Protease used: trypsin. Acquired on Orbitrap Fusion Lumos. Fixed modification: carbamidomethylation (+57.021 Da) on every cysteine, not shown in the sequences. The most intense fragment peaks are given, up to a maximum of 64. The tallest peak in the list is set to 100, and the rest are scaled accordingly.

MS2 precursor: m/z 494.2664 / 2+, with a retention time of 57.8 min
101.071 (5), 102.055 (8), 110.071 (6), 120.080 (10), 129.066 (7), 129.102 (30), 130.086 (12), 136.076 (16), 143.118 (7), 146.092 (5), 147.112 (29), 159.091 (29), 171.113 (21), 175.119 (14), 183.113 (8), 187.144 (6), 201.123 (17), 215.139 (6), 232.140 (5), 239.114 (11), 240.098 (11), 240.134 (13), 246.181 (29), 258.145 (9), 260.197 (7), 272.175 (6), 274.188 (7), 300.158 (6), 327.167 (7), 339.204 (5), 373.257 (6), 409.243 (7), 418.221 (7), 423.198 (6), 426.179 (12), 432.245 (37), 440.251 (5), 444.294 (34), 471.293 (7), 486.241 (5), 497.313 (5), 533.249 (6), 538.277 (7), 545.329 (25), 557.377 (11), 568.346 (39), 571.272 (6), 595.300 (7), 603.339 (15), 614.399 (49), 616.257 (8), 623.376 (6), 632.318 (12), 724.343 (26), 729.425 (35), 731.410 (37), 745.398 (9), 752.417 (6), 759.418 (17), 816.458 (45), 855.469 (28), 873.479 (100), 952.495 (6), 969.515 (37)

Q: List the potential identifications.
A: QQWLGEVK (confident)

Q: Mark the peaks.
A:
a1	101.071
imm. E	102.055
y1-H2O	129.102
y1-NH3	130.086
y1	147.112
imm. W	159.091
b2-H2O	239.114
b2-NH3	240.098
y2	246.181
int LGE	300.158
b3-NH3	426.179
y4	432.245
b4-H2O	538.277
y5	545.329
b5-H2O	595.300
b6-H2O	724.343
y6	731.410
Likely also present: NKDEEIETLYVK, 3+, precursor 494.26. Ions: y3 409.243, b5 616.257, y5 623.376, y6 752.417